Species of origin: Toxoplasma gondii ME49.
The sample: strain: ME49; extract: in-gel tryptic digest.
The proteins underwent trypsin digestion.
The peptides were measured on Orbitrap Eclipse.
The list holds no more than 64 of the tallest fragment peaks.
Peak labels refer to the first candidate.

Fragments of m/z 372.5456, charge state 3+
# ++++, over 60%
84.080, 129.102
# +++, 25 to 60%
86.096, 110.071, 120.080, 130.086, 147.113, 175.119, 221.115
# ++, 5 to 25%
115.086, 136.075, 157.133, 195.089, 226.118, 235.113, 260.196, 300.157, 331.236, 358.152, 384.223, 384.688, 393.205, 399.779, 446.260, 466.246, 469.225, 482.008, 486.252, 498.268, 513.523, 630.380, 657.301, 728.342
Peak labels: 84.080 = imm K-NH3, 86.096 = imm L/I, 110.071 = imm H, 129.102 = y1-H2O, 130.086 = y1-NH3, 136.075 = imm Y, 147.113 = y1, 195.089 = int(GH), 235.113 = b4-NH3^2+, 260.196 = y2, 300.157 = int(ALD), 331.236 = y3, 358.152 = int(YGH), 384.223 = y7^2+, 384.688 = b7-NH3^2+, 393.205 = b7^2+, 446.260 = y4, 469.225 = b4-NH3, 630.380 = y6
Rank 1: KYGHALDALK (0.99)
PTMs: none
Precursor mass error: +1.3 ppm
Matched intensity: 74%
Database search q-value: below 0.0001
Organism: Toxoplasma gondii
Observed mass: 1114.615 Da
Order taken from the database: K1-G3, A5-L6